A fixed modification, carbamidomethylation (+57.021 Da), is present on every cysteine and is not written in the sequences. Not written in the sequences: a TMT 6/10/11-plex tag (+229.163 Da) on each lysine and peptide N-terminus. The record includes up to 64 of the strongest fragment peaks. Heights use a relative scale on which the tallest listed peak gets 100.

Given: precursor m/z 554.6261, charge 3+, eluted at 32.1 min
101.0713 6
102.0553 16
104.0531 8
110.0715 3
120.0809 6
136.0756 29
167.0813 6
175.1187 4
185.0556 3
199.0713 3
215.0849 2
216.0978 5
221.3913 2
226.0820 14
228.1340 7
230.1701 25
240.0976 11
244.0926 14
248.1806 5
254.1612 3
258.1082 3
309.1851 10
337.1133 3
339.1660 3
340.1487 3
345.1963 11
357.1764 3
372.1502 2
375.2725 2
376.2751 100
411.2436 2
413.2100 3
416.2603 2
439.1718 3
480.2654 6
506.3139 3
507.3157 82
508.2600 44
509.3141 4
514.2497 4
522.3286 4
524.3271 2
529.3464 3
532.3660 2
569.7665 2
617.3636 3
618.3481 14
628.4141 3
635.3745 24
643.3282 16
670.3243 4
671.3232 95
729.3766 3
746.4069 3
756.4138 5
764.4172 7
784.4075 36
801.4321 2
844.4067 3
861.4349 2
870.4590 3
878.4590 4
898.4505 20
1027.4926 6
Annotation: 376.2751 is y1 +K; 507.3157 is y2 +M; 254.1612 is y2++; 635.3745 is y3 +Q; 764.4172 is y4 +E; 878.4590 is y5 +N; 345.1963 is b1 +D; 508.2600 is b2 +Y; 671.3232 is b3 +Y; 784.4075 is b4 +L; 898.4505 is b5 +N; 1027.4926 is b6 +E; 617.3636 is y3-H2O; 618.3481 is y3-NH3; 746.4069 is y4-H2O; 861.4349 is y5-NH3; 480.2654 is a2; 643.3282 is a3; 756.4138 is a4; 870.4590 is a5; 216.0978 is internal NE-CO; 226.0820 is internal NE-H2O; 228.1340 is internal LN; 240.0976 is internal EQ-H2O; 244.0926 is internal NE; 258.1082 is internal EQ; 339.1660 is internal LNE-H2O; 357.1764 is internal LNE; 372.1502 is internal NEQ; 101.0713 is imm. Q; 102.0553 is imm. E; 104.0531 is imm. M; 136.0756 is imm. Y; 230.1701 is tag ion
Peptide matches:
#1 DYYLNEQMK: secure
PTMs: only the fixed ones
Molecular formula: C69[13C]8H118N14[15N]2O22S
Calculated mass: 1660.8536 Da
Mass error: +1.7 ppm
Cleavages seen: 8 of 8
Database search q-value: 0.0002
Source protein: Lon protease (lon, A0ABX6NC79)
Protein positions: 239-247
Species: Oceanidesulfovibrio marinus
Precursor neutral mass: 1660.856 Da

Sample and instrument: The specimen is from Oceanidesulfovibrio marinus. Sample details: run type: fraction series; strain: CS1; material: cells. Protease: trypsin. Spectra from Q Exactive Plus, fragmentation method HCD.